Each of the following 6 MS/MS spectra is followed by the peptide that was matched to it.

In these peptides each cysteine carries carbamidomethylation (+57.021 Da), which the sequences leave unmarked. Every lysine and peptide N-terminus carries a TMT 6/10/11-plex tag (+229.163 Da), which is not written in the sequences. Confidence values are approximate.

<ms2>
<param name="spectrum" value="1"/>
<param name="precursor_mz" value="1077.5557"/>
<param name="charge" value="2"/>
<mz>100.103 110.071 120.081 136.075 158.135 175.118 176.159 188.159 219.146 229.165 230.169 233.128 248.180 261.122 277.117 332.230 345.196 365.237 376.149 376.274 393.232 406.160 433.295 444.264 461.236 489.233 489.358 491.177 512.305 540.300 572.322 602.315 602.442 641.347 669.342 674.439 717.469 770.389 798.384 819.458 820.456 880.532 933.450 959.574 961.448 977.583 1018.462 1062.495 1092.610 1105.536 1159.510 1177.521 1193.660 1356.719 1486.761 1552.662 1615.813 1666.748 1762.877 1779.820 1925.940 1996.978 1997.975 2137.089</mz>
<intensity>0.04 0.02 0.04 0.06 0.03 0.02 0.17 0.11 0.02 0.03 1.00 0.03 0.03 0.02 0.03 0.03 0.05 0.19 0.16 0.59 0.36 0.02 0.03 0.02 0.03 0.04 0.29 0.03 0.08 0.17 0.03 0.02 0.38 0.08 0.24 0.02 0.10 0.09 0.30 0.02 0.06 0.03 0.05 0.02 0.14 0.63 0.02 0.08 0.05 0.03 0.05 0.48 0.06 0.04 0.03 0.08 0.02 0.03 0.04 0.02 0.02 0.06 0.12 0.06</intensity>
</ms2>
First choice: YFEEYTDPYDILK
Est. probability: 0.99
Modifications: only the fixed ones | Bonds covered: 12 of 12 | Residues the ladder does not order: none
Annotation: 376.274 (y1), 489.358 (y2), 602.442 (y3), 717.469 (y4), 880.532 (y5), 977.583 (y6), 1092.610 (y7), 1193.660 (y8), 1356.719 (y9), 393.232 (b1), 540.300 (b2), 669.342 (b3), 798.384 (b4), 961.448 (b5), 1062.495 (b6), 1177.521 (b7), 1552.662 (b10), 959.574 (y6-18), 1159.510 (b7-18), 365.237 (a1), 512.305 (a2), 641.347 (a3), 770.389 (a4), 933.450 (a5), 233.128 (int. PY-28), 261.122 (int. PY), 277.117 (int. FE), 376.149 (int. DPY), 406.160 (int. FEE), 489.233 (int. PYDI), 491.177 (int. DPYD), 602.315 (int. PYDIL), 120.081 (F immonium), 136.075 (Y immonium), 230.169 (intact tag)

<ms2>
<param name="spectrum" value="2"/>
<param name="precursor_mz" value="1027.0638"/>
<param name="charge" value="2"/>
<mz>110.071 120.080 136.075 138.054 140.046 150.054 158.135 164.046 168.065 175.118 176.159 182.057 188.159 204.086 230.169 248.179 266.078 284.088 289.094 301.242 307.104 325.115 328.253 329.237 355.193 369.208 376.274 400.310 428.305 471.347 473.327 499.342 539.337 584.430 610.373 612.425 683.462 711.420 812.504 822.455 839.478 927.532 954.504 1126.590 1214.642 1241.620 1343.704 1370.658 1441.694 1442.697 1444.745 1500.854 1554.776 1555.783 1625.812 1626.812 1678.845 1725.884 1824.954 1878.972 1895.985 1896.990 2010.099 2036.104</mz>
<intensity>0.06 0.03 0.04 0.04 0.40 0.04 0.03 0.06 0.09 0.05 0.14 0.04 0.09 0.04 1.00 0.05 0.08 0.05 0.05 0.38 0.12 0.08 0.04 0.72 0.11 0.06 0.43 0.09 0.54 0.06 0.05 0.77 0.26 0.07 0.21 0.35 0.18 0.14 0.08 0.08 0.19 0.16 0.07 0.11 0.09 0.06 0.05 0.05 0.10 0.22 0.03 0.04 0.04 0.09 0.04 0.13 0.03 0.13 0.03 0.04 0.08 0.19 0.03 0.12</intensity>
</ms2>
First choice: VVAIAEDTADQTAYK
Est. probability: 0.99
Modifications: only the fixed ones | Bonds covered: 13 of 14 | Residues the ladder does not order: T8-A9
Annotation: 376.274 (y1), 539.337 (y2), 610.373 (y3), 711.420 (y4), 839.478 (y5), 954.504 (y6), 1126.590 (y8), 1241.620 (y9), 1370.658 (y10), 1441.694 (y11), 1554.776 (y12), 1625.812 (y13), 329.237 (b1), 428.305 (b2), 499.342 (b3), 612.425 (b4), 683.462 (b5), 812.504 (b6), 927.532 (b7), 1214.642 (b10), 822.455 (y5-17), 301.242 (a1), 400.310 (a2), 471.347 (a3), 584.430 (a4), 136.075 (Y immonium), 230.169 (intact tag)

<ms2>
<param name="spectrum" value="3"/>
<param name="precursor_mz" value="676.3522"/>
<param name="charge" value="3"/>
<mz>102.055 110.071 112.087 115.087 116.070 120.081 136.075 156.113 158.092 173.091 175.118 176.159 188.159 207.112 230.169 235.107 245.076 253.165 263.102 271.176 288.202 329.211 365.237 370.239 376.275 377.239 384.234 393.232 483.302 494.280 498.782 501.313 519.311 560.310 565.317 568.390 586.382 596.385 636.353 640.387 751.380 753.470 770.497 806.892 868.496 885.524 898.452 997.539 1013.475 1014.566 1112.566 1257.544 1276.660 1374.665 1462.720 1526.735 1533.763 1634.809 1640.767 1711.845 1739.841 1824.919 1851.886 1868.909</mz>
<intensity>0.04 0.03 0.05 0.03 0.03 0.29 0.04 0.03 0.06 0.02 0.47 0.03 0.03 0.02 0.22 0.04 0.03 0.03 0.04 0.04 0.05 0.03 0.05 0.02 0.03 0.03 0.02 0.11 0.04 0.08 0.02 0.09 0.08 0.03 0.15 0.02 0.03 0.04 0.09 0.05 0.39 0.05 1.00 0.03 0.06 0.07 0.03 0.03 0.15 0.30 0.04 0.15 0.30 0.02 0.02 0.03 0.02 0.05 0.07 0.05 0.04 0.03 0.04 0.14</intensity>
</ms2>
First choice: YTAADFDEDLRNVLR
Est. probability: 0.99
Modifications: only the fixed ones | Bonds covered: 14 of 14 | Residues the ladder does not order: none
Annotation: 175.118 (y1), 288.202 (y2), 501.313 (y4), 329.211 (y5(2+)), 770.497 (y6), 885.524 (y7), 1014.566 (y8), 1276.660 (y10), 1462.720 (y12), 1533.763 (y13), 1634.809 (y14), 393.232 (b1), 494.280 (b2), 565.317 (b3), 636.353 (b4), 751.380 (b5), 898.452 (b6), 1013.475 (b7), 1257.544 (b9), 1526.735 (b11), 1640.767 (b12), 1739.841 (b13), 158.092 (y1-17), 271.176 (y2-17), 483.302 (y4-18), 640.387 (y5-17), 753.470 (y6-17), 377.239 (y6-17(2+)), 868.496 (y7-17), 997.539 (y8-17), 498.782 (y8-18(2+)), 1112.566 (y9-17), 1374.665 (y11-17), 365.237 (a1), 1711.845 (a13), 173.091 (int. TA), 235.107 (int. DF-28), 245.076 (int. DE), 263.102 (int. DF), 384.234 (int. LRN), 102.055 (E immonium), 112.087 (R-17 immonium), 120.081 (F immonium), 136.075 (Y immonium), 230.169 (intact tag)

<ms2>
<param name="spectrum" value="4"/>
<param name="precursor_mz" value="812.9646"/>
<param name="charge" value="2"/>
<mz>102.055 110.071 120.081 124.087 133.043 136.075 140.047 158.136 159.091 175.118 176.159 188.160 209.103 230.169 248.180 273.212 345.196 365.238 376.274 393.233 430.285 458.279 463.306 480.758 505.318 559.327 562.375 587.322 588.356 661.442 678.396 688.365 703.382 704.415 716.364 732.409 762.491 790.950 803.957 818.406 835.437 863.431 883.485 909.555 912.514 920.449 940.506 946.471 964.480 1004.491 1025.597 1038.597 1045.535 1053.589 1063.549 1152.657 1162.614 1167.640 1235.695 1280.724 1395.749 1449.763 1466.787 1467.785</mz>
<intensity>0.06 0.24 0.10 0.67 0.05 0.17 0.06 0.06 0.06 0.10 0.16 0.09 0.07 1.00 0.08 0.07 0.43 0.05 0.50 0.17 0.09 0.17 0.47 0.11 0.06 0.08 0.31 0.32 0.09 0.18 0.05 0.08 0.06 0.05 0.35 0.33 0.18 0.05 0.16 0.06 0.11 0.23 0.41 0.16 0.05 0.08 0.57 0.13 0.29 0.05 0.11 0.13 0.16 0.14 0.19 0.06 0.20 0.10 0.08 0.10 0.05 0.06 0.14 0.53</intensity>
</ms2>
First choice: DLEEFTVVSK
Est. probability: 0.99
Modifications: only the fixed ones | Bonds covered: 9 of 9 | Residues the ladder does not order: none
Annotation: 376.274 (y1), 463.306 (y2), 562.375 (y3), 661.442 (y4), 762.491 (y5), 909.555 (y6), 1038.597 (y7), 1167.640 (y8), 1280.724 (y9), 345.196 (b1), 458.279 (b2), 587.322 (b3), 716.364 (b4), 863.431 (b5), 964.480 (b6), 1063.549 (b7), 1162.614 (b8), 946.471 (b6-18), 1045.535 (b7-18), 430.285 (a2), 559.327 (a3), 688.365 (a4), 835.437 (a5), 803.957 (precursor-18(2+)), 102.055 (E immonium), 120.081 (F immonium), 230.169 (intact tag)

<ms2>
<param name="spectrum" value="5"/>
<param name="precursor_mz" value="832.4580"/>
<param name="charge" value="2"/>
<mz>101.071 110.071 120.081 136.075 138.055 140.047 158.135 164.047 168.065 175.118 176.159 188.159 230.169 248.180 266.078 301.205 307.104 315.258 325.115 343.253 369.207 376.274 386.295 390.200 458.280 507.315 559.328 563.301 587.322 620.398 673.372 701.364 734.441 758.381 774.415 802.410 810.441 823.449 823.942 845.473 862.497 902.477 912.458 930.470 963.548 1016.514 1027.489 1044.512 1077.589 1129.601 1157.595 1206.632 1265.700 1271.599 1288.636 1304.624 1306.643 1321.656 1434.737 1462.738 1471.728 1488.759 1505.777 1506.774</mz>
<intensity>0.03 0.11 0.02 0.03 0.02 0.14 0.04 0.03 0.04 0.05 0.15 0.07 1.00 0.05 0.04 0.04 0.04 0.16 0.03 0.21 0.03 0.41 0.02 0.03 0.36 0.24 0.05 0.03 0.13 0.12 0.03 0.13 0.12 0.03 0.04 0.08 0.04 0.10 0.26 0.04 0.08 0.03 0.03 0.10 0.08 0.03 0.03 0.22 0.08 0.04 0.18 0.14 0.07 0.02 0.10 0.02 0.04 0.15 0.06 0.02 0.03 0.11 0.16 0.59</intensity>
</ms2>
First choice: IDENTQNLMK
Est. probability: 0.99
Modifications: only the fixed ones | Bonds covered: 9 of 9 | Residues the ladder does not order: none
Annotation: 376.274 (y1), 507.315 (y2), 620.398 (y3), 734.441 (y4), 862.497 (y5), 963.548 (y6), 1077.589 (y7), 1206.632 (y8), 1321.656 (y9), 343.253 (b1), 458.280 (b2), 587.322 (b3), 701.364 (b4), 802.410 (b5), 930.470 (b6), 1044.512 (b7), 1157.595 (b8), 1288.636 (b9), 845.473 (y5-17), 1304.624 (y9-17), 912.458 (b6-18), 1027.489 (b7-17), 1271.599 (b9-17), 315.258 (a1), 559.328 (a3), 673.372 (a4), 774.415 (a5), 902.477 (a6), 1016.514 (a7), 1129.601 (a8), 823.449 (precursor-18(2+)), 823.942 (precursor-17(2+)), 101.071 (Q immonium), 230.169 (intact tag)

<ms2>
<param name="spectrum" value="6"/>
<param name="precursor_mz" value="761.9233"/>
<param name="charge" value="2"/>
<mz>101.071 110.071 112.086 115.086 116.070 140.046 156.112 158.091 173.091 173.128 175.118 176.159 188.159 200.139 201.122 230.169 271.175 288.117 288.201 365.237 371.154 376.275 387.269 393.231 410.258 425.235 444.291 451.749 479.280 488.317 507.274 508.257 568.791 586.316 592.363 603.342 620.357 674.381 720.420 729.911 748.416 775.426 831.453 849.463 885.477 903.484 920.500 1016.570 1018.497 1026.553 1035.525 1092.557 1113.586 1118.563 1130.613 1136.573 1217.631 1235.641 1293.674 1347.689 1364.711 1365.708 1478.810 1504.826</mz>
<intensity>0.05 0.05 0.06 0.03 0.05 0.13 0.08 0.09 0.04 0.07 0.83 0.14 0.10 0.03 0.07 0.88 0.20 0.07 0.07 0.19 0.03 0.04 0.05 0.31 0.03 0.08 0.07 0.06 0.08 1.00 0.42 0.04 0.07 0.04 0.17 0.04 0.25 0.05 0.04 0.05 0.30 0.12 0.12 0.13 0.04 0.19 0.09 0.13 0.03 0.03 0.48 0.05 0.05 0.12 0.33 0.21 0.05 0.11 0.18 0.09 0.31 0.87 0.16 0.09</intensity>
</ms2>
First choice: YNIQTADTVIR
Est. probability: 0.99
Modifications: only the fixed ones | Bonds covered: 10 of 10 | Residues the ladder does not order: none
Annotation: 175.118 (y1), 288.201 (y2), 387.269 (y3), 488.317 (y4), 603.342 (y5), 674.381 (y6), 775.426 (y7), 903.484 (y8), 1016.570 (y9), 1130.613 (y10), 393.231 (b1), 507.274 (b2), 620.357 (b3), 748.416 (b4), 849.463 (b5), 920.500 (b6), 1035.525 (b7), 1136.573 (b8), 1235.641 (b9), 158.091 (y1-17), 271.175 (y2-17), 586.316 (y5-17), 885.477 (y8-18), 1113.586 (y10-17), 831.453 (b5-18), 1018.497 (b7-17), 1118.563 (b8-18), 1217.631 (b9-18), 365.237 (a1), 479.280 (a2), 592.363 (a3), 720.420 (a4), 173.091 (int. TA), 173.128 (int. TV-28), 201.122 (int. TV), 288.117 (int. TAD), 101.071 (Q immonium), 112.086 (R-17 immonium), 230.169 (intact tag)

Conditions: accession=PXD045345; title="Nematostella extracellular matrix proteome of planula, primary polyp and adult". Taxonomy: Nematostella vectensis. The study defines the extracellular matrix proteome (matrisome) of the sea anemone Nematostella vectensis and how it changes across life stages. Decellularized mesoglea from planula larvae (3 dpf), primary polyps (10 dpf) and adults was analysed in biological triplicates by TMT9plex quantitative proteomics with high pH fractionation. Digestion of the proteins employed trypsin. Measurements were performed with Q Exactive as the instrument.